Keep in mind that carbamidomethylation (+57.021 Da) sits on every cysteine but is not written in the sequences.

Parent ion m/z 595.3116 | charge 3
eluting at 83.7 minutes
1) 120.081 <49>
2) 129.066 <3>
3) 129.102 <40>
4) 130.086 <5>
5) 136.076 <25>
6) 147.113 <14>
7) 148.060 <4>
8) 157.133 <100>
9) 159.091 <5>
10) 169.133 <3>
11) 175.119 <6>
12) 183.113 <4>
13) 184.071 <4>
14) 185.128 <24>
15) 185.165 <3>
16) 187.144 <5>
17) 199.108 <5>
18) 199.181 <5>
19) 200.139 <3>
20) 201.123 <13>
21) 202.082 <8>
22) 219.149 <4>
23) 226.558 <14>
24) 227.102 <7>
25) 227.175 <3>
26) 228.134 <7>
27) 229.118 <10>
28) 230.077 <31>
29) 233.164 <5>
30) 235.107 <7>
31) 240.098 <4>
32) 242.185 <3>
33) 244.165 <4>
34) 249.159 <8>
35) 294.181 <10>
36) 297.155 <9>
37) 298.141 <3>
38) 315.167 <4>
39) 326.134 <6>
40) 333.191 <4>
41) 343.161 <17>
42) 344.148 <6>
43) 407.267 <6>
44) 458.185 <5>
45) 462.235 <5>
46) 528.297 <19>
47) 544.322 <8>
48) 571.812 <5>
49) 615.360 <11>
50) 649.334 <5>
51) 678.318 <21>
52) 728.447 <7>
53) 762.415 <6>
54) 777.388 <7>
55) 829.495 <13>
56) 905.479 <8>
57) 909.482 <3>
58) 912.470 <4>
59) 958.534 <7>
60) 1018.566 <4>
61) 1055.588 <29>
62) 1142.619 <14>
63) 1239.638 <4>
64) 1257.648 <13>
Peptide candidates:
1. AINDLDSPETLAHLFK: 99%
Calculated monoisotopic mass: 1782.9152 Da; Precursor error: -1.3 ppm; Share of listed intensity explained: 71%; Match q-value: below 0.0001; Organism: Fervidobacterium pennivorans; Precursor neutral mass: 1782.913 Da; Order not fixed by the main ion series: A1-I2, N3-L5
Peak labels:
1) 120.081 <49> "imm. F"
2) 129.066 <3> "unassigned"
3) 129.102 <40> "y(1)-H2O"
4) 130.086 <5> "y(1)-NH3"
5) 136.076 <25> "unassigned"
6) 147.113 <14> "y(1)"
7) 148.060 <4> "unassigned"
8) 157.133 <100> "a(2)"
9) 159.091 <5> "unassigned"
10) 169.133 <3> "unassigned"
11) 175.119 <6> "unassigned"
12) 183.113 <4> "unassigned"
13) 184.071 <4> "unassigned"
14) 185.128 <24> "b(2)"
15) 185.165 <3> "unassigned"
16) 187.144 <5> "unassigned"
17) 199.108 <5> "internal PE-CO"
18) 199.181 <5> "unassigned"
19) 200.139 <3> "internal IN-CO"
20) 201.123 <13> "internal DL-CO"
21) 202.082 <8> "internal ND-CO"
22) 219.149 <4> "unassigned"
23) 226.558 <14> "unassigned"
24) 227.102 <7> "internal PE"
25) 227.175 <3> "unassigned"
26) 228.134 <7> "internal IN"
27) 229.118 <10> "internal DL"
28) 230.077 <31> "internal ND"
29) 233.164 <5> "unassigned"
30) 235.107 <7> "unassigned"
31) 240.098 <4> "unassigned"
32) 242.185 <3> "unassigned"
33) 244.165 <4> "unassigned"
34) 249.159 <8> "unassigned"
35) 294.181 <10> "y(2)"
36) 297.155 <9> "unassigned"
37) 298.141 <3> "unassigned"
38) 315.167 <4> "unassigned"
39) 326.134 <6> "unassigned"
40) 333.191 <4> "unassigned"
41) 343.161 <17> "internal IND"
42) 344.148 <6> "internal DLD"
43) 407.267 <6> "y(3)"
44) 458.185 <5> "internal NDLD"
45) 462.235 <5> "unassigned"
46) 528.297 <19> "y(9)^2"
47) 544.322 <8> "y(4)"
48) 571.812 <5> "y(10)^2"
49) 615.360 <11> "y(5)"
50) 649.334 <5> "internal PETLAH"
51) 678.318 <21> "unassigned"
52) 728.447 <7> "y(6)"
53) 762.415 <6> "unassigned"
54) 777.388 <7> "unassigned"
55) 829.495 <13> "y(7)"
56) 905.479 <8> "unassigned"
57) 909.482 <3> "unassigned"
58) 912.470 <4> "unassigned"
59) 958.534 <7> "y(8)"
60) 1018.566 <4> "unassigned"
61) 1055.588 <29> "y(9)"
62) 1142.619 <14> "y(10)"
63) 1239.638 <4> "y(11)-H2O"
64) 1257.648 <13> "y(11)"

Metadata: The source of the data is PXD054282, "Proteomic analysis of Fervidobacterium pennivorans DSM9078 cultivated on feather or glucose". The material is from Fervidobacterium pennivorans DSM 9078. The protein sample was treated with trypsin for digestion. Instrument used: Orbitrap Exploris 480.